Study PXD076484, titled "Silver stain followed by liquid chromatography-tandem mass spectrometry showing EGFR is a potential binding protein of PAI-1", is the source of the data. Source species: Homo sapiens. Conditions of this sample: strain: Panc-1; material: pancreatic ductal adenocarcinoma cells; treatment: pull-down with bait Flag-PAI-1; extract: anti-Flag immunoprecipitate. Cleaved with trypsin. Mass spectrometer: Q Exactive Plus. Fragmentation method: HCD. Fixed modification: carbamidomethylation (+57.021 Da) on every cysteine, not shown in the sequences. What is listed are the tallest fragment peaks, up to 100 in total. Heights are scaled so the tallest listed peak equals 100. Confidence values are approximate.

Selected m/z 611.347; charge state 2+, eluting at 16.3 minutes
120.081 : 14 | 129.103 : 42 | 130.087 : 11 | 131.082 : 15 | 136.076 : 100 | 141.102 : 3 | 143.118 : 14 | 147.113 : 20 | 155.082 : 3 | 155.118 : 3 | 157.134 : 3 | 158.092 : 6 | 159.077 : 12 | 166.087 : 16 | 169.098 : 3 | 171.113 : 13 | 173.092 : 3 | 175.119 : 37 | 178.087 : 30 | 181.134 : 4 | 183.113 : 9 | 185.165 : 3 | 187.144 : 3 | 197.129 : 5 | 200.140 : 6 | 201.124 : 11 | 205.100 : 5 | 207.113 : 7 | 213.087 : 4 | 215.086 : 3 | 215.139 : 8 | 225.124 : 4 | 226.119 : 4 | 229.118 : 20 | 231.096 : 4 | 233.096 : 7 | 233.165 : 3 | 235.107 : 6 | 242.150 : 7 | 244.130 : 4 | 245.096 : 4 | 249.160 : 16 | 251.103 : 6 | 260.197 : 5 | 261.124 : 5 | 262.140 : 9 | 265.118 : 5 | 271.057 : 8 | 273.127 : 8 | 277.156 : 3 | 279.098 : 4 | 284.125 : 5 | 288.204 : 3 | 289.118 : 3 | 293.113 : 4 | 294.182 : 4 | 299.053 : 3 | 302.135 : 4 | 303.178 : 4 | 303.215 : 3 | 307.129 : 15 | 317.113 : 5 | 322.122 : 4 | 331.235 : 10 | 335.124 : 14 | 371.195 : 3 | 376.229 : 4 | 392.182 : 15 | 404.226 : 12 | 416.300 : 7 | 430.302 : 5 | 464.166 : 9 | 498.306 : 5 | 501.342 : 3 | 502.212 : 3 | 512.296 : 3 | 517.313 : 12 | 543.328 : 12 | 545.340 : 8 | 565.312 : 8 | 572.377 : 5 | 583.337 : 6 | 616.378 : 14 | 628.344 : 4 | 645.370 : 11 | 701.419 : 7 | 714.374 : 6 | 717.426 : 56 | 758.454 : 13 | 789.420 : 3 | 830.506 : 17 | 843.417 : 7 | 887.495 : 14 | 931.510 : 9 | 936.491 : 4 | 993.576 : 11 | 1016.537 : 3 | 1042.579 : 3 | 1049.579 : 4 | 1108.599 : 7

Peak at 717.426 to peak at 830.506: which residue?
Gap: 113.080 | Match: leucine or isoleucine (L/I) | Residue mass: 113.084

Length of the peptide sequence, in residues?
10 residues long.

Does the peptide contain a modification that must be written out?
None to report.

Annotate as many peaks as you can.
175.119: y1 +R, 303.215: y2 +K, 416.300: y3 +I, 545.340: y4 +E, 616.378: y5 +A, 717.426: y6 +T, 830.506: y7 +I, 993.576: y8 +Y, 1108.599: y9 +D, 229.118: b2 +LD, 392.182: b3 +Y, 158.092: y1-17, 201.124: a2, 284.125: int. TAE-18, 302.135: int. TAE, 136.076: immonium Y

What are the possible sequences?
LDYITAEIKR (confidence 99%)

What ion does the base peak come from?
m/z 136.076 is due to immonium Y, that is, the immonium ion of tyrosine.

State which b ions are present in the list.
b2 and b3.

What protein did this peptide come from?
Prefoldin subunit 6 (PFDN6, O15212), residues 80 to 89.